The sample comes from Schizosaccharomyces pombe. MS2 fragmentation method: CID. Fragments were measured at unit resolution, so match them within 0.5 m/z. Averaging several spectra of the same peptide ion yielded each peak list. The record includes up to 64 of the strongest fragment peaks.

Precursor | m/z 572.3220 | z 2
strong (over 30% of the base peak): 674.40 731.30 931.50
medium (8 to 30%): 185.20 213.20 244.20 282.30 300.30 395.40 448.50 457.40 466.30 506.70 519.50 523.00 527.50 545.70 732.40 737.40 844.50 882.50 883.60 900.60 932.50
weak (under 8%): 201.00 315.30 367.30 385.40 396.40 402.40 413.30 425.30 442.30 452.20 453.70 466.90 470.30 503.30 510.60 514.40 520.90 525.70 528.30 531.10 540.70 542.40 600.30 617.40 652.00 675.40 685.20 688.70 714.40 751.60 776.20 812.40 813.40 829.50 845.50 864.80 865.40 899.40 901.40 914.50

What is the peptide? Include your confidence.
VLSLGGNTSAPK - confident, 99%

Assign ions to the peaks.
* 185.20 = a(2)+
* 213.20 = b(2)+
* 244.20 = y(2)+
* 282.30 = b(3)-H2O+
* 300.30 = b(3)+
* 315.30 = y(3)+
* 385.40 = a(4)+
* 395.40 = b(4)-H2O+
* 396.40 = b(4)-H2O+ 13C
* 402.40 = y(4)+
* 413.30 = b(4)+
* 442.30 = a(5)+
* 457.40 = y(10)-H2O++
* 466.30 = y(10)++
* 470.30 = b(5)+
* 503.30 = y(5)+
* 523.00 = y(11)++
* 527.50 = b(6)+
* 600.30 = y(6)-NH3+
* 617.40 = y(6)+
* 674.40 = y(7)+
* 675.40 = y(7)+ 13C
* 731.30 = y(8)+
* 732.40 = y(8)+ 13C
* 812.40 = b(9)-NH3+
* 829.50 = b(9)+
* 844.50 = y(9)+
* 845.50 = y(9)+ 13C
* 882.50 = b(10)-H2O+
* 900.60 = b(10)+
* 901.40 = b(10)+ 13C
* 914.50 = y(10)-NH3+
* 931.50 = y(10)+
* 932.50 = y(10)+ 13C

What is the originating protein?
Eukaryotic peptide chain release factor GTP-binding subunit (sup35, O74718), residues 118 to 129.